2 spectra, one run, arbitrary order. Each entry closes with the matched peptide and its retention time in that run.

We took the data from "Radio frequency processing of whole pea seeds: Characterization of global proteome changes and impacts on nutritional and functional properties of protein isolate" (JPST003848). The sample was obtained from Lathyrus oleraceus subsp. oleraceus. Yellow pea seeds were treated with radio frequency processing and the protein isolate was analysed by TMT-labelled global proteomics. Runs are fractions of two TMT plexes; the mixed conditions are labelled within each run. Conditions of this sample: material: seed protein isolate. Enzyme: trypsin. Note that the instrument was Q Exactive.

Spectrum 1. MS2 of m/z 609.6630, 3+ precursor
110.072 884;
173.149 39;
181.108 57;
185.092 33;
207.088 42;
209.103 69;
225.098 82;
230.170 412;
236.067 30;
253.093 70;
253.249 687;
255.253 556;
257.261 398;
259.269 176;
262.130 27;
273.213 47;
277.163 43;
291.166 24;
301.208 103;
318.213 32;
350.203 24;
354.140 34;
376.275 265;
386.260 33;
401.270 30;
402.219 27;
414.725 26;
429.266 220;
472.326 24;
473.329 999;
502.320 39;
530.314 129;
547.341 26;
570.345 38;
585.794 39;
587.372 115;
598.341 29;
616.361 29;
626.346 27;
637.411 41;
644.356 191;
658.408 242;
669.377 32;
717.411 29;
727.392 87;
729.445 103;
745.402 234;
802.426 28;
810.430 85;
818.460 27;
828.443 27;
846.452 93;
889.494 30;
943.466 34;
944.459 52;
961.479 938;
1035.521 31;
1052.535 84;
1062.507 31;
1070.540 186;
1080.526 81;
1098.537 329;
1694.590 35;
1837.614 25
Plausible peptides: {"[TMT6plex]-AQTNTTDHAANPK[TMT6plex]": 0.99}
What each peak is:
y1: 376.275
y2: 473.329
y3: 587.372
y4: 658.408
y5: 729.445
b1: 301.208
b2: 429.266
b3: 530.314
b4: 644.356
b5: 745.402
b6: 846.452
b7: 961.479
b8: 1098.537
y3-NH3: 570.345
b4-H2O: 626.346
b5-H2O: 727.392
b6-H2O: 828.443
b7-H2O: 943.466
b7-NH3: 944.459
b8-H2O: 1080.526
a1: 273.213
a2: 401.270
a3: 502.320
a4: 616.361
a5: 717.411
a6: 818.460
a8: 1070.540
HA-CO internal: 181.108
HA internal: 209.103
DH-CO internal: 225.098
DH internal: 253.093
TDH internal: 354.140
immonium H: 110.072
tag ion: 230.170
RT: 19.5 min

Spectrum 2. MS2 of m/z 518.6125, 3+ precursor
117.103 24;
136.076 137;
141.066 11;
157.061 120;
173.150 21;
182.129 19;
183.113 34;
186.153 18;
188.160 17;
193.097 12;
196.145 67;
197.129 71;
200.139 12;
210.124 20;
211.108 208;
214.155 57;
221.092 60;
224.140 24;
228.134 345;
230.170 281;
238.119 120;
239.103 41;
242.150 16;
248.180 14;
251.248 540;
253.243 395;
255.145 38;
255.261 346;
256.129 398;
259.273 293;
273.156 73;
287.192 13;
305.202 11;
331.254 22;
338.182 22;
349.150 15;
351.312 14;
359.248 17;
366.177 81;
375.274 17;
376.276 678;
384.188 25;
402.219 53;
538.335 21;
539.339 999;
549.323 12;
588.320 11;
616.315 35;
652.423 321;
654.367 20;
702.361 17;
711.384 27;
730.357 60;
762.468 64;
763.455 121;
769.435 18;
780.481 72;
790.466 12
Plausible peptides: {"[TMT6plex]-GN[Deamidated]DVNLGDYK[TMT6plex]": 0.98}
What each peak is:
y1: 376.276
y2: 539.339
y3: 654.367
y4: 711.384
b1: 287.192
b2: 402.219
b4: 616.315
b5: 730.357
y1-NH3: 359.248
a4: 588.320
a5: 702.361
immonium Y: 136.076
tag ion: 230.170
RT: 48.6 min